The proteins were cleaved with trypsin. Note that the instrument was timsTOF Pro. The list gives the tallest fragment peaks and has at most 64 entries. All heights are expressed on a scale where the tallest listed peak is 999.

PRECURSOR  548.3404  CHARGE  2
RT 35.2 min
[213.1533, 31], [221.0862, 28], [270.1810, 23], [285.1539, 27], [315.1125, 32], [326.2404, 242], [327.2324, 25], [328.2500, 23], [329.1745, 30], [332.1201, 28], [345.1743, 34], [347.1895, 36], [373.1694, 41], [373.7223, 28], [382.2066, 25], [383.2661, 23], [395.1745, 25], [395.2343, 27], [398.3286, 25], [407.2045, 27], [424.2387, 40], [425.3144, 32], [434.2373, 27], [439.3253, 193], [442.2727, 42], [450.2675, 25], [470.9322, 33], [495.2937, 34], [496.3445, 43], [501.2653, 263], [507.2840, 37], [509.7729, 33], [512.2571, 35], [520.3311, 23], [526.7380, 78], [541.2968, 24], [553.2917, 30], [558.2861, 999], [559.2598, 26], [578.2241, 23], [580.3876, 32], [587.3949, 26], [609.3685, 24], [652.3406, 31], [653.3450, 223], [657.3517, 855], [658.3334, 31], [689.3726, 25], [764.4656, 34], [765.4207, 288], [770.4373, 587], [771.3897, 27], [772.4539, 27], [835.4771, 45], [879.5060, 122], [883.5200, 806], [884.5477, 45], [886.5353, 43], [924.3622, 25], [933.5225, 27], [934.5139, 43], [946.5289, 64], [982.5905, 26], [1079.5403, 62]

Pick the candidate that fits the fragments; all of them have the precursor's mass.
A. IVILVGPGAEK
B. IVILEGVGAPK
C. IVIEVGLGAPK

A (IVILVGPGAEK).

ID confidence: firm
Ions assigned:
  347.1895 y3
  501.2653 y5
  558.2861 y6
  657.3517 y7
  770.4373 y8
  883.5200 y9
  982.5905 y10
  326.2404 b3
  439.3253 b4
  270.1810 int LVG
  383.2661 int ILVG